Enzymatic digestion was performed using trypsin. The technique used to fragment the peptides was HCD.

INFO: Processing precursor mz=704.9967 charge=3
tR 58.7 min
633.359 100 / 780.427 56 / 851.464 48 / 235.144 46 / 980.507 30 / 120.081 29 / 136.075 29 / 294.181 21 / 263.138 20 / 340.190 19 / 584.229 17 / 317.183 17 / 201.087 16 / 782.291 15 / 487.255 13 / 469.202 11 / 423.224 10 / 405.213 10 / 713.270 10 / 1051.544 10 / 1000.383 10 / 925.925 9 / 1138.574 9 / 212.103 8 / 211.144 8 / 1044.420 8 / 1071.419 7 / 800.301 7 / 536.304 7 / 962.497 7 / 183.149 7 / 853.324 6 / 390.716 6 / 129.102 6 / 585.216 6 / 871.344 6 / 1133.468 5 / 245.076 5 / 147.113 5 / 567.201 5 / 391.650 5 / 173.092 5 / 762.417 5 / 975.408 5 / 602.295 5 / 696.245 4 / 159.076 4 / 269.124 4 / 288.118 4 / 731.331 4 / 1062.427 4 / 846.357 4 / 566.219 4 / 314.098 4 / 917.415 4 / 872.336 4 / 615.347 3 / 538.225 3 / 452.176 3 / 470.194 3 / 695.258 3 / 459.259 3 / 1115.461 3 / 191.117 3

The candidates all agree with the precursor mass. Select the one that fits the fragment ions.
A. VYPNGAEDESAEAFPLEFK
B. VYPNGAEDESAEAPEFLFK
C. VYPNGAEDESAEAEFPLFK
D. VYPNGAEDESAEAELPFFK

(A)
Matched b and y ions stand at 20 for A, 16 for B, 16 for C and 16 for D.

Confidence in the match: 99%
Peak annotations: y_1 +K at 147.113 | y_2 +F at 294.181 | y_3 +E at 423.224 | y_4 +L at 536.304 | y_5 +P at 633.359 | y_5^2+ at 317.183 | y_6 +F at 780.427 | y_6^2+ at 390.716 | y_7 +A at 851.464 | y_8 +E at 980.507 | y_9 +A at 1051.544 | y_10 +S at 1138.574 | y_17^2+ at 925.925 | b_2 +VY at 263.138 | b_6 at 602.295 | b_7 +E at 731.331 | b_8 +D at 846.357 | b_9 +E at 975.408 | b_10 +S at 1062.427 | b_11 +A at 1133.468 | y_1-H2O at 129.102 | y_3-H2O at 405.213 | y_5-H2O at 615.347 | y_6-H2O at 762.417 | y_8-H2O at 962.497 | y_17-NH3^2+ at 917.415 | b_10-H2O at 1044.420 | b_11-H2O at 1115.461 | a_2 at 235.144 | internal SA at 159.076 | internal AE-CO at 173.092 | internal PL-CO at 183.149 | internal AE at 201.087 | internal PL at 211.144 | internal PN at 212.103 | internal ED at 245.076 | internal PNG at 269.124 | internal ESA at 288.118 | internal PNGAE at 469.202 | internal FPLE at 487.255 | internal PNGAED at 584.229 | imm. F at 120.081 | imm. Y at 136.075